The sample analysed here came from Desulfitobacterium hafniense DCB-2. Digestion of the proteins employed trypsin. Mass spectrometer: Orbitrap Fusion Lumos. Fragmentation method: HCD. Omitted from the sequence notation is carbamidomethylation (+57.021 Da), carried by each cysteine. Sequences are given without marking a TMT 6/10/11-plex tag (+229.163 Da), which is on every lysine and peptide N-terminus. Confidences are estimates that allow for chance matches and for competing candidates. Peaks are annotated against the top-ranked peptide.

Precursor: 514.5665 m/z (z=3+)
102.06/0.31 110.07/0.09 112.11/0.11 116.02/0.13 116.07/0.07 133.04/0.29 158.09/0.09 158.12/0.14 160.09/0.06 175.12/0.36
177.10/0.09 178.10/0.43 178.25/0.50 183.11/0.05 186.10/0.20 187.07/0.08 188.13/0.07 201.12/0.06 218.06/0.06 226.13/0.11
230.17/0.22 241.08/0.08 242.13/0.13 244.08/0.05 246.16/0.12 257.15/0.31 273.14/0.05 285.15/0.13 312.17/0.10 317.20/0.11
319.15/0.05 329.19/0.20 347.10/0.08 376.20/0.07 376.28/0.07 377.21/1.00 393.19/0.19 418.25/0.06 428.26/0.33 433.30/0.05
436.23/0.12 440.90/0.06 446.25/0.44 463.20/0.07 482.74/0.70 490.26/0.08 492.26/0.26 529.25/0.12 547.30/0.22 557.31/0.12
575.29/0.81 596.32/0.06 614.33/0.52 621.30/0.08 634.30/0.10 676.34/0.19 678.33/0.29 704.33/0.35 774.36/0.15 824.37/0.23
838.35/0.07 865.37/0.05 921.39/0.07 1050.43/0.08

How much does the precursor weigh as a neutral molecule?
First m/z − 1.00728, then × 3: 1540.678 Da.

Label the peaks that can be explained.
175.12 y1 +R | 246.16 y2 +A | 393.19 y3 +M(ox) | 492.26 y4 +V | 621.30 y5 +E | 678.33 y6 +G | 838.35 y7 +C | 317.20 b1 +S | 446.25 b2 +E | 575.29 b3 +E | 704.33 b4 +E | 921.39 b6 +CG | 1050.43 b7 +E | 158.09 y1-17 | 329.19 y3-64 | 428.26 y4-64 | 557.31 y5-64 | 614.33 y6-64 | 774.36 y7-64 | 418.25 a2 | 547.30 a3 | 676.34 a4 | 347.10 int ECG | 102.06 imm(E) | 133.04 imm(C(cam)) | 230.17 tag ion

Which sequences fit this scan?
SEEECGEVM(ox)AR, probability 0.99

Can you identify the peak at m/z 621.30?
m/z 621.30, ion y5, the last 5 residues (EVMAR), charge 1+.

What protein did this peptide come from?
siroheme decarboxylase (Dhaf_3349, B8G2L7), residues 295 to 305.

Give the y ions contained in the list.
y1, y2, y3, y4, y5, y6 and y7.

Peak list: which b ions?
b1, b2, b3, b4, b6 and b7.